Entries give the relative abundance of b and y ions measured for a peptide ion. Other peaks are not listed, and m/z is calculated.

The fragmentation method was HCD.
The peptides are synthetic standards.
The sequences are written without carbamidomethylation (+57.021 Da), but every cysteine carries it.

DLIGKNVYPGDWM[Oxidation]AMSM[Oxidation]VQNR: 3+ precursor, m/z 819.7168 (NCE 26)
289.162 285 y2
417.220 285 y3
663.324 285 y5
750.356 571 y6
777.829 999 y13²⁺
859.360 285 y14²⁺
881.397 428 y7
903.493 856 b8
952.434 714 y8
1172.595 285 b11

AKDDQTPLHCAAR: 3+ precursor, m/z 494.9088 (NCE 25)
200.139 111 b2
307.645 83 y5²⁺
412.713 111 y7²⁺
463.237 28 y8²⁺
477.224 139 y4
503.751 55 b9²⁺
527.267 55 y9²⁺
584.780 111 y10²⁺
614.283 83 y5
642.294 999 y11²⁺
659.299 28 b6
706.341 28 y12²⁺
824.420 139 y7
869.436 55 b8

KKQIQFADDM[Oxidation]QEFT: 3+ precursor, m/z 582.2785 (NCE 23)
120.066 250 y1
129.102 10 b2²⁺
267.134 270 y2
313.703 10 b5²⁺
387.237 10 b6²⁺
422.756 20 b7²⁺
480.269 20 b8²⁺
498.340 10 b4
537.783 40 b9²⁺
611.300 140 b10²⁺
626.398 20 b5
675.330 250 b11²⁺
739.851 999 b12²⁺
813.385 340 b13²⁺

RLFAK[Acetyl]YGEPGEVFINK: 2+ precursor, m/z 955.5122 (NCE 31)
147.113 130 y1
261.156 639 y2
374.240 210 y3
417.261 20 b3
488.298 40 b4
504.269 50 b8²⁺
521.308 220 y4
581.306 20 b10²⁺
620.377 80 y5
645.828 170 b11²⁺
658.404 140 b5
695.362 80 b12²⁺
821.467 130 b6
878.488 70 b7
903.493 160 y8
1007.531 999 b8
1089.557 20 y10
1161.605 70 b10
1290.648 480 b11
1389.716 310 b12
1536.785 260 b13
1649.869 90 b14

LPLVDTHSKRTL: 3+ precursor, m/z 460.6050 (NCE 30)
132.102 123 y1
211.144 281 b2
371.222 105 y6²⁺
389.251 53 y3
421.746 473 y7²⁺
479.259 193 y8²⁺
528.793 789 y9²⁺
585.336 999 y10²⁺
604.378 175 y5
633.862 947 y11²⁺
741.437 70 y6
842.484 53 y7
957.511 175 y8

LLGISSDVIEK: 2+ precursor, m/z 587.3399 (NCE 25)
147.113 20 y1
227.175 470 b2
276.155 30 y2
284.197 260 b3
389.239 30 y3
397.281 80 b4
445.745 10 y8²⁺
484.313 10 b5
488.308 20 y4
530.798 90 y10²⁺
603.335 20 y5
690.367 80 y6
777.399 539 y7
890.483 70 y8
947.504 999 y9
1060.589 70 y10

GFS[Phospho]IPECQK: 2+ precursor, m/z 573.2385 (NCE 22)
147.113 10 y1
205.097 50 b2
331.152 80 y5²⁺
372.096 90 b3
435.202 30 y3
564.245 40 y4
661.297 999 y5
774.381 60 y6
941.380 90 y7

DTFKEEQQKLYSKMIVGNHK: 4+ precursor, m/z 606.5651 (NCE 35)
147.113 999 y1
217.082 616 b2
277.656 27 y5²⁺
284.172 274 y2
334.198 68 y6²⁺
398.215 68 y3
399.718 110 y7²⁺
439.698 27 b7²⁺
455.236 561 y4
463.766 41 y8²⁺
507.282 82 y9²⁺
554.305 903 y5
586.291 150 b14³⁺
588.813 68 y10²⁺
601.658 82 y15³⁺
621.288 82 b5
623.985 55 b15³⁺
624.317 164 b10²⁺
645.355 164 y11²⁺
667.389 438 y6
687.370 110 y17³⁺
736.393 110 y18³⁺
749.365 55 b12²⁺
750.330 137 b6
773.432 55 y13²⁺
798.429 178 y7
813.412 205 b13²⁺
878.932 55 b14²⁺
966.504 82 y16²⁺
1006.448 55 b8
1013.556 55 y9